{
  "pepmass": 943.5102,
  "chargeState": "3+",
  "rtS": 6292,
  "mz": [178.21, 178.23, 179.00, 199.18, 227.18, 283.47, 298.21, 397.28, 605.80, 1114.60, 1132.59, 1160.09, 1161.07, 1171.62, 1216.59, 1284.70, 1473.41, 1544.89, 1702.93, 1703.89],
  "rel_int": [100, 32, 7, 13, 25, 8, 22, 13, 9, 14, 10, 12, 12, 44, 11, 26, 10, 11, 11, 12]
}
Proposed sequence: LIAVIGDEDTVTGFLLGGIGELNK[GG]NR
Probability correct: 90%
Also possible: -
Precursor mass error: +0.3 ppm
Cleavages seen: 8 of 25
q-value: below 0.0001
Observed mass: 2827.509 Da
Peak labels: 199.18 is a2; 227.18 is b2; 298.21 is b3; 397.28 is b4; 1114.60 is y9; 1160.09 is y21 2+; 1171.62 is y10; 1284.70 is y11; 1702.93 is y15

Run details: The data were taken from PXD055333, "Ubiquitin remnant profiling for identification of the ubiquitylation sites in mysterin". This one is from Homo sapiens. Experimental condition: strain: HEK293T; material: cells; genotype: mysterin RZ finger mutant (H4509A) overexpression; extract: K-ε-GG ubiquitin remnant peptide enrichment. Digestion enzyme: trypsin. MS2 spectra: HCD, acquired on Orbitrap Fusion Lumos.